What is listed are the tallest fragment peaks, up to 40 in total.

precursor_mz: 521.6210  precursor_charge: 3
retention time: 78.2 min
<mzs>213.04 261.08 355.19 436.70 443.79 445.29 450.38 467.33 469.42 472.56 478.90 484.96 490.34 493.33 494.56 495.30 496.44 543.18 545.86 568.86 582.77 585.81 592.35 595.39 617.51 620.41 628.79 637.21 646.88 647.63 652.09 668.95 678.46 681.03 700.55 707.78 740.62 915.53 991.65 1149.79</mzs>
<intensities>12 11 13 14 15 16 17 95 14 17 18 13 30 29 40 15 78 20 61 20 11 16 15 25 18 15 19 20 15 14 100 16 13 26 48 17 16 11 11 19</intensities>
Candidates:
1. YPLVVFSHGLGAFR (prob. 99%)
Modified residues: none | Precursor error: +0.4 ppm | Explained intensity: 51% | Backbone bonds with an ion: 8 of 13 | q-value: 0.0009 | Protein: Platelet-activating factor acetylhydrolase (PLA2G7, Q13093) | Location: 144-157 | Species: Homo sapiens | Neutral mass: 1561.841 Da
Fragment matches:
450.38 y4
620.41 y6
991.65 y9
496.44 y9^2
545.86 y10^2
595.39 y11^2
652.09 y12^2
700.55 y13^2
467.33 y13^3
261.08 b2
472.56 b8^2
585.81 b11^2
445.29 a4

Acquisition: The sample under study is from Homo sapiens. Sample conditions: material: blood plasma, immunodepleted of 14 abundant proteins. Proteins were subjected to digestion with trypsin. MS/MS on LTQ Orbitrap Elite, fragmentation by CID. Fragment masses are of low resolution, good to about 0.5 m/z.